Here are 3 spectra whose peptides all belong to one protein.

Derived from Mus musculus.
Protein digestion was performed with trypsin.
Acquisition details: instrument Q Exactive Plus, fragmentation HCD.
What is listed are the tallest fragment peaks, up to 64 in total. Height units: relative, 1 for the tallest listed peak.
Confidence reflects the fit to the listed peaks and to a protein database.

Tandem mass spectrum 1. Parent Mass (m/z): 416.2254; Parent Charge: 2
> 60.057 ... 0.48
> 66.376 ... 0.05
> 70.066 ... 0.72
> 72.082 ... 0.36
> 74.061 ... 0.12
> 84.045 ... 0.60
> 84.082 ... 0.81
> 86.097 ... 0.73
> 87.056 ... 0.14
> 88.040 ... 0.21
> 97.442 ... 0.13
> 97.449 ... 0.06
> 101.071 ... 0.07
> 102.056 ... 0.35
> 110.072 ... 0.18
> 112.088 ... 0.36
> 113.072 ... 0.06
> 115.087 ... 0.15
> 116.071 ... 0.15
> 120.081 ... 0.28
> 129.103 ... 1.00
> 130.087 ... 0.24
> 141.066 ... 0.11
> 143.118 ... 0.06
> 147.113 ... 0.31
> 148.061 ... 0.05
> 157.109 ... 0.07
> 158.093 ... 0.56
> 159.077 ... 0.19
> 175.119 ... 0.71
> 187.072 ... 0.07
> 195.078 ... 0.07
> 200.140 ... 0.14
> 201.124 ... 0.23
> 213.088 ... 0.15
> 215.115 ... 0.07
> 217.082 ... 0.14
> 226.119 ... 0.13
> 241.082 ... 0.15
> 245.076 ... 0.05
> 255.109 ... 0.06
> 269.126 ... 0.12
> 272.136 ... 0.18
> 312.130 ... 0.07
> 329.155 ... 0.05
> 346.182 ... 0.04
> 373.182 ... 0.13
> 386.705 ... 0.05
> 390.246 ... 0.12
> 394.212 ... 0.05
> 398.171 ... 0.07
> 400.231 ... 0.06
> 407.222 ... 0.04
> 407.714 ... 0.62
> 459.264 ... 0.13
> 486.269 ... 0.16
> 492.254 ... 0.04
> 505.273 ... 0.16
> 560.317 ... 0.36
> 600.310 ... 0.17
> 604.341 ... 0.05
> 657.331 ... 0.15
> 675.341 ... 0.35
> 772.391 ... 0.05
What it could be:
1) RDTINGR	99%
Fragment annotation:
74.06,immonium T
86.10,immonium L/I
87.06,immonium N
88.04,immonium D
112.09,immonium R-17
157.11,y1-18
158.09,y1-17
175.12,y1
215.12,y2-17
255.11,b2-17
272.14,b2
329.16,y3-17
346.18,y3
373.18,b3
407.22,precursor-18^2
407.71,precursor-17^2
459.26,y4
486.27,b4
560.32,y5
600.31,b5
657.33,b6
675.34,y6

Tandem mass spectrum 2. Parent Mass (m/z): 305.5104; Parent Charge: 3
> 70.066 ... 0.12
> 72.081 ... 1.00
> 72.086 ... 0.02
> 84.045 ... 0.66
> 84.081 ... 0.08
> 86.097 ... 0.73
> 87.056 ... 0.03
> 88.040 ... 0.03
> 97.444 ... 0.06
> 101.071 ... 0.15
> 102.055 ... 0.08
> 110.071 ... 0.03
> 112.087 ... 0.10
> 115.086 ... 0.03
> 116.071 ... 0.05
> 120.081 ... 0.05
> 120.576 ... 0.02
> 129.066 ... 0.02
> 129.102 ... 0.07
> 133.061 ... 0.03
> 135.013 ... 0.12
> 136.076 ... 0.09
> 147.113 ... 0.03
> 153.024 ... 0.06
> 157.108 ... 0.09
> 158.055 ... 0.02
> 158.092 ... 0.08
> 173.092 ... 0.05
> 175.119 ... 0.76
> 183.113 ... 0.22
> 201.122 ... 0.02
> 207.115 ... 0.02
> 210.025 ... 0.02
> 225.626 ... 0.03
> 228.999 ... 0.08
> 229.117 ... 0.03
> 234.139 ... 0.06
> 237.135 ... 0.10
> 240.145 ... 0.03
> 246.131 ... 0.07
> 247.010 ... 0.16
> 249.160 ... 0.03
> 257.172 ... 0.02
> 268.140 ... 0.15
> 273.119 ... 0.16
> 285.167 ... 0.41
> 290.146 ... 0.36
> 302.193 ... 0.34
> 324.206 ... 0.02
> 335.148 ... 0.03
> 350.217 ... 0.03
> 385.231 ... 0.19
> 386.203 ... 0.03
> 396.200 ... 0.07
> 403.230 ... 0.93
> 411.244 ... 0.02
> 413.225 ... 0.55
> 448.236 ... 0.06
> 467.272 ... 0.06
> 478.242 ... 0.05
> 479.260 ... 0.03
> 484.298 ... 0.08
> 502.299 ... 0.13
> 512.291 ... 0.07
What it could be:
1) RQQVLDR	99%
Fragment annotation:
72.08,immonium V
84.05,immonium Q-17
86.10,immonium L/I
88.04,immonium D
101.07,immonium Q
112.09,immonium R-17
157.11,y1-18
158.09,y1-17
175.12,y1
201.12,LD-28 internal
207.12,b3^2
229.12,LD internal
257.17,a2
268.14,b2-17
273.12,y2-17
285.17,b2
290.15,y2
385.23,a3
386.20,y3-17
396.20,b3-17
403.23,y3
413.23,b3
484.30,a4
502.30,y4
512.29,b4

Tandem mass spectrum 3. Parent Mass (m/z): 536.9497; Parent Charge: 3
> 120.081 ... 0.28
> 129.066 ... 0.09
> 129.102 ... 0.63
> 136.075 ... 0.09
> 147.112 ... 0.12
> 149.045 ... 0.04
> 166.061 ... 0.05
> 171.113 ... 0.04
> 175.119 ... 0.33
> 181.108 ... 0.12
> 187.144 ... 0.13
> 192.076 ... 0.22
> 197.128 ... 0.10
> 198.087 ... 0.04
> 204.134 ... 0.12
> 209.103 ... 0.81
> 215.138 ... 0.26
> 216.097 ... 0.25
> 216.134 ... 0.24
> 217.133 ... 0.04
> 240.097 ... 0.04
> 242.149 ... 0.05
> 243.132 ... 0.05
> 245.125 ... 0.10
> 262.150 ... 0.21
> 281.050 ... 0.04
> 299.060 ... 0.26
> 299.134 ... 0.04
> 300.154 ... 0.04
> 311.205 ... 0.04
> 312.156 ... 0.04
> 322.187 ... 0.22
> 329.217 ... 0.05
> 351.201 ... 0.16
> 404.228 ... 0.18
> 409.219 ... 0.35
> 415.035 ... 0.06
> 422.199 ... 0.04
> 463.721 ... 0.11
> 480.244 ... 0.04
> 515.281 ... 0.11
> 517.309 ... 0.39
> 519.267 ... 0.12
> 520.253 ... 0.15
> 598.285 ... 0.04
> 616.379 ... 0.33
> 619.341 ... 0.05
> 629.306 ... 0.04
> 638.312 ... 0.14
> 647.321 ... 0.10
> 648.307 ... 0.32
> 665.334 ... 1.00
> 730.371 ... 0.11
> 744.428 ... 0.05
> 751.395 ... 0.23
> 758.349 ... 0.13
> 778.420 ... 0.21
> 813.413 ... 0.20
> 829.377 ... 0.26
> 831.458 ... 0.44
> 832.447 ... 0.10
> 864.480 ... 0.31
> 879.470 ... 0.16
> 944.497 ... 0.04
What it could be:
1) SKLGESQTLQQFSR	99%
Fragment annotation:
120.08,immonium F
175.12,y1
216.13,b2
245.13,y2-17
262.15,y2
300.15,LGE internal
311.21,b3-18
329.22,b3
409.22,y3
515.28,b5
519.27,y4-18
520.25,y4-17
647.32,y5-18
648.31,y5-17
665.33,y5
730.37,b7
778.42,y6
813.41,b8-18
879.47,y7
944.50,b9

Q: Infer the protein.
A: Spectrin alpha chain, non-erythrocytic 1 (Sptan1, P16546).